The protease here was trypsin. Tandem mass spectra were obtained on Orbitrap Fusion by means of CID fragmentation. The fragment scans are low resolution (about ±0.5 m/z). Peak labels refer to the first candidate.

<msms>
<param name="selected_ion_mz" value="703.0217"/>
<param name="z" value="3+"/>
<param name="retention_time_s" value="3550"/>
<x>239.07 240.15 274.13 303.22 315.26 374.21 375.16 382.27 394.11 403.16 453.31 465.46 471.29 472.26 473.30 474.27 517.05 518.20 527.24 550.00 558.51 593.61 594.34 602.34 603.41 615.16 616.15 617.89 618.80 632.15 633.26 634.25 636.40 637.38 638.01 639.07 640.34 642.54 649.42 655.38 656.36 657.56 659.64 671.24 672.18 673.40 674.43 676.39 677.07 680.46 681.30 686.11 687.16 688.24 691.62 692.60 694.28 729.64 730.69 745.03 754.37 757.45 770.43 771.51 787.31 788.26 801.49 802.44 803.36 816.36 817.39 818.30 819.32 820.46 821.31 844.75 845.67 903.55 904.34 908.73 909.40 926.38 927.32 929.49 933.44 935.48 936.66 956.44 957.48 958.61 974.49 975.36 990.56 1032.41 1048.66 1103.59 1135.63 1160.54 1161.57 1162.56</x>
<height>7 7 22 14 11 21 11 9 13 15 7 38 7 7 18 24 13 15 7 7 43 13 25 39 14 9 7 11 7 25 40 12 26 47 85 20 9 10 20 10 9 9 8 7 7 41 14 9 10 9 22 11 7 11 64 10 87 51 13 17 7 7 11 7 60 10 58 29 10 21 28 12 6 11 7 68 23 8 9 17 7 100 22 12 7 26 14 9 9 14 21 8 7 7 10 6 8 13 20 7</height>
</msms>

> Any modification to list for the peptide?
None.

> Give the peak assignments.
926.38 = y16++; 694.28 = y12++; 844.75 = y15++; 787.31 = y14++; 801.49 = y7; 729.64 = y13++; 637.38 = y11++; 558.51 = y9++; 673.40 = y6; 633.26 = b5-NH3; 602.34 = y5; 465.46 = y8++; 802.44 = y7 isotope; 817.39 = b14++ or b7-NH3; 474.27 = y4; 274.13 = y2; 816.36 = b7-H2O; 518.20 = b4-NH3; 403.16 = y3 or b3-NH3; 603.41 = y5 isotope; 674.43 = y6 isotope; 1160.54 = b10-H2O; 929.49 = y8; 634.25 = b5-NH3 isotope; 655.38 = y6-H2O; 904.34 = b8-NH3; 240.15 = b2-NH3; 239.07 = b2-H2O

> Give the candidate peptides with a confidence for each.
QQYDDAISAWKQAQAEVR (99%)

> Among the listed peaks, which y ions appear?
y2, y4, y5, y6, y7, y8, y9, y11, y12, y13, y14, y15 and y16.

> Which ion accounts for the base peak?
The m/z 926.38 peak is y16++, meaning the last 16 residues (YDDAISAWKQAQAEVR), charge 2+.

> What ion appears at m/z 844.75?
The identity of the m/z 844.75 peak is y15++: the last 15 residues (DDAISAWKQAQAEVR), charge 2+.

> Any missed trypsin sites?
Missed sites: 1, after K11.